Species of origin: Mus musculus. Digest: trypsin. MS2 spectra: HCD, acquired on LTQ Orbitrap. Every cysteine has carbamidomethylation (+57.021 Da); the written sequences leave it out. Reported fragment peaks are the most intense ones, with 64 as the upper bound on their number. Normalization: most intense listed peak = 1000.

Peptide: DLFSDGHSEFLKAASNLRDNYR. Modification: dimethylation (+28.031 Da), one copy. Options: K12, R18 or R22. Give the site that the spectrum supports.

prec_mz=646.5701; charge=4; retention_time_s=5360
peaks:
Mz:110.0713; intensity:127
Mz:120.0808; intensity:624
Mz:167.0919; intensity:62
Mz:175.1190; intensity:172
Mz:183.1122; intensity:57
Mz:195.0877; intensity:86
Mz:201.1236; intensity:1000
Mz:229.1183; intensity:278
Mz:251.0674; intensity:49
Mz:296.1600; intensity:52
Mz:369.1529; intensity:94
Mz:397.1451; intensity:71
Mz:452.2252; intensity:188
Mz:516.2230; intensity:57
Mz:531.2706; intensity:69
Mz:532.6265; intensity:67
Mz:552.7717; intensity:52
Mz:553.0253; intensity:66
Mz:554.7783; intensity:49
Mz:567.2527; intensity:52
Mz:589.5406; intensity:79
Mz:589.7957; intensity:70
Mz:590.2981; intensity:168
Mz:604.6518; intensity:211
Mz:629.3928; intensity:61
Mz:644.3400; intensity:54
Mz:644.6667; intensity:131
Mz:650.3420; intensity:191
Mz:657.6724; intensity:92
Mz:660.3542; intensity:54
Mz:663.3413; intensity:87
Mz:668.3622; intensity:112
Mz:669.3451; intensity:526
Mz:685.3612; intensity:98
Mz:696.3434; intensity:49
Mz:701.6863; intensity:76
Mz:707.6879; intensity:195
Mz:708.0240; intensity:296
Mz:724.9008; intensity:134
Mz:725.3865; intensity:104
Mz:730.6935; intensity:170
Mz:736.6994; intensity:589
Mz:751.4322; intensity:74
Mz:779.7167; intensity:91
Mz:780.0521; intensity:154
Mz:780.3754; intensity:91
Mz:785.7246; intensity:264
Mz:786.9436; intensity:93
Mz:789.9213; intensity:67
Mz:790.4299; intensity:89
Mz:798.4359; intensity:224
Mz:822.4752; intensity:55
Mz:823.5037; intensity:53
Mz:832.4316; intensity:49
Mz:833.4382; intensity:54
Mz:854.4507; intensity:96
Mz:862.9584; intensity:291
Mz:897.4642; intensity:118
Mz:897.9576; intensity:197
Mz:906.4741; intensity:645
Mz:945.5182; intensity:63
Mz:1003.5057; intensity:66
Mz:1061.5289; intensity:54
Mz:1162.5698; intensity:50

Putting the modification on K12 matches y9²⁺ at 554.7783 and y10²⁺ at 590.2981; putting it on R18 does not. The ion evidence from y1 at 175.1190, y3 at 452.2252 and y10²⁺ at 590.2981 matches a modified K12 and not a modification on R22. Answer: K12 (DLFSDGHSEFLK[Dimethyl]AASNLRDNYR).

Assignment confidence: fairly confident, 90%
Annotated peaks: 175.1190 -> y1 +R, 452.2252 -> y3 +NY, 567.2527 -> y4 +D, 554.7783 -> y9²⁺, 590.2981 -> y10²⁺ +A, 668.3622 -> y11²⁺ +K[Dimethyl], 724.9008 -> y12²⁺ +L, 798.4359 -> y13²⁺ +F, 532.6265 -> y13³⁺, 862.9584 -> y14²⁺ +E, 906.4741 -> y15²⁺ +S, 604.6518 -> y15³⁺, 650.3420 -> y16³⁺ +H, 1003.5057 -> y17²⁺ +G, 669.3451 -> y17³⁺, 707.6879 -> y18³⁺ +D, 736.6994 -> y19³⁺ +S, 552.7717 -> y19⁴⁺, 785.7246 -> y20³⁺ +F, 589.5406 -> y20⁴⁺, 229.1183 -> b2 +DL, 1162.5698 -> y10-NH3, 789.9213 -> y13-NH3²⁺, 854.4507 -> y14-NH3²⁺, 897.4642 -> y15-H2O²⁺, 897.9576 -> y15-NH3²⁺, 201.1236 -> a2, 167.0919 -> GH-CO internal, 195.0877 -> GH internal, 397.1451 -> SDGH internal, 110.0713 -> immonium H, 120.0808 -> immonium F, 553.0253 -> y19⁴⁺ isotope, 589.7957 -> y20⁴⁺ isotope, 708.0240 -> y18³⁺ isotope, 790.4299 -> y13-NH3²⁺ isotope